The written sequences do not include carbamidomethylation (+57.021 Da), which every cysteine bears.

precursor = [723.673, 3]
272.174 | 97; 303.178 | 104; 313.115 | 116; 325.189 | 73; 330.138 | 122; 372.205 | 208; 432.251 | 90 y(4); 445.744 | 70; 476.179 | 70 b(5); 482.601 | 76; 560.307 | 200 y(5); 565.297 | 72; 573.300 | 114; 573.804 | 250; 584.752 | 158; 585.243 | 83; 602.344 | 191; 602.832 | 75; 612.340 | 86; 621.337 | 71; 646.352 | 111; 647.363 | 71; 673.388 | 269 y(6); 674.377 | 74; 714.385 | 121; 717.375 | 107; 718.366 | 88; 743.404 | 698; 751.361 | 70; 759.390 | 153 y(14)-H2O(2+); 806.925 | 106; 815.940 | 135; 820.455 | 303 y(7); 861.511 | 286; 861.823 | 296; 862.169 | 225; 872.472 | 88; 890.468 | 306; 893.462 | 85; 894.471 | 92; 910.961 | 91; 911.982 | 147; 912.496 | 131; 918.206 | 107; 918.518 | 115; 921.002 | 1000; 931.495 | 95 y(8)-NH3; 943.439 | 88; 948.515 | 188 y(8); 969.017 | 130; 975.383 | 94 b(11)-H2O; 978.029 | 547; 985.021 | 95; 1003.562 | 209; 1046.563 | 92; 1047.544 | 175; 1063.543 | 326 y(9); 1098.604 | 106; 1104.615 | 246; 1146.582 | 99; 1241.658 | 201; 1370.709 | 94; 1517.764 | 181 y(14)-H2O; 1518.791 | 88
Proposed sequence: ATGMDGTGSTNIDQFIQDAVK
Certainty: 0.90
Alternative assignments: none close
Elemental formula: C90H145N25O35S | Monoisotopic mass: 2168.0056 Da | Bond coverage: 7 of 20 | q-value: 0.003 | Source protein: Uncharacterized protein (MXAN_6698, Q1CXQ8) | Protein's organism: Myxococcus xanthus | Neutral mass: 2167.997 Da

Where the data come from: Biological source: Myxococcus xanthus DK 1622. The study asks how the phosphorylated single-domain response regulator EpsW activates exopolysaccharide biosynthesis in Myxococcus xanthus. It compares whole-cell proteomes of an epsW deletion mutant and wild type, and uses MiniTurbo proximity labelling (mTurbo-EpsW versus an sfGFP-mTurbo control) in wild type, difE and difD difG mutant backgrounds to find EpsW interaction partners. Sample details: strain: DK1622 background; material: cells. Cleavage enzyme: trypsin. Instrument used: Orbitrap Exploris 480. Fragmentation used: HCD.